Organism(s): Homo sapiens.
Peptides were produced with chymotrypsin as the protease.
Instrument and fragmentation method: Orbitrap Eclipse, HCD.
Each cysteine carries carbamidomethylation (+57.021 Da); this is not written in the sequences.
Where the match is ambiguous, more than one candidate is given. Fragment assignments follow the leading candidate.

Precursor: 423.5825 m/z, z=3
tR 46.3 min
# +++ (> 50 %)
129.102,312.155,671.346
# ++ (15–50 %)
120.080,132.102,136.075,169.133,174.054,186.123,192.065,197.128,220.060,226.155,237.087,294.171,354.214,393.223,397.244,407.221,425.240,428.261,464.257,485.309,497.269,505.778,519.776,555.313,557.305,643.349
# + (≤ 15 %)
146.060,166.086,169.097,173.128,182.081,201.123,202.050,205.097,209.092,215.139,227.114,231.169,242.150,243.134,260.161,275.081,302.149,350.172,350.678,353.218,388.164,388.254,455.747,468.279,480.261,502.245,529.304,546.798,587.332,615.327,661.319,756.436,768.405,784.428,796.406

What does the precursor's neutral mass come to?
1267.726 Da; that is (m/z − 1.00728) times 3.

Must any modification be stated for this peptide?
The answer is no.

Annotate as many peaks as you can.
| m/z | ion |
|---|---|
| 132.102 | y1 |
| 227.114 | b2-NH3 |
| 242.150 | y2-H2O |
| 243.134 | y2-NH3 |
| 260.161 | y2 |
| 388.254 | y3 |
| 428.261 | b4 |
| 468.279 | y4-NH3 |
| 485.309 | y4 |
| 557.305 | b5 |
| 643.349 | a6 |
| 671.346 | b6 |
| 756.436 | a7 |
| 784.428 | b7 |

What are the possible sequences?
* SRIAENLPKQL (0.99)

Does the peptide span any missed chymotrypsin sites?
None.

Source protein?
Zinc finger RNA-binding protein (ZFR, Q96KR1), residues 822 to 832.

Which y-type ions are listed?
y1, y2, y3 and y4.

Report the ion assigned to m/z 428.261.
That's b4 at m/z 428.261, in other words the first 4 residues (SRIA), charge 1+.